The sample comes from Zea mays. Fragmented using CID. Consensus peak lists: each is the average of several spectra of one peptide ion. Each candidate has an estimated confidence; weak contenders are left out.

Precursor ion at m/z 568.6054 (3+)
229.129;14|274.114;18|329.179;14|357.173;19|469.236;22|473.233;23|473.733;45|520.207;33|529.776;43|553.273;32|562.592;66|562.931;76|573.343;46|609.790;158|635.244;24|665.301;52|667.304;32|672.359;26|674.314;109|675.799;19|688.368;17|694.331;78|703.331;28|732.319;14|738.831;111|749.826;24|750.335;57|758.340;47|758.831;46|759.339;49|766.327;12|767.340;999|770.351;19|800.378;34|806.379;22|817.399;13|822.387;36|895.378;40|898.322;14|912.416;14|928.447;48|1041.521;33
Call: GIGEEC[+57.0215]IQEDELRR (very strong)
Chemical formula: C68H114N22O27S | Monoisotopic mass: 1702.7944 Da | Intensity explained: 77% | Stretches of unproven order: G1-I2, E11-R14
Peaks accounted for:
  274.114 internal C[+57.0215]I
  329.179 a4
  357.173 b4
  473.233 y7^2+
  529.776 y8^2+
  562.592 parent-H2O^3+
  562.931 parent-NH3^3+
  573.343 y4
  609.790 y9^2+
  665.301 y10-H2O^2+
  674.314 y10^2+
  688.368 y5
  738.831 y11^2+
  758.340 y12-H2O^2+
  758.831 y12-NH3^2+
  759.339 y12-NH3^2+ iso1
  767.340 y12^2+
  800.378 y6-NH3
  817.399 y6
  928.447 y7-NH3
  1041.521 y8-NH3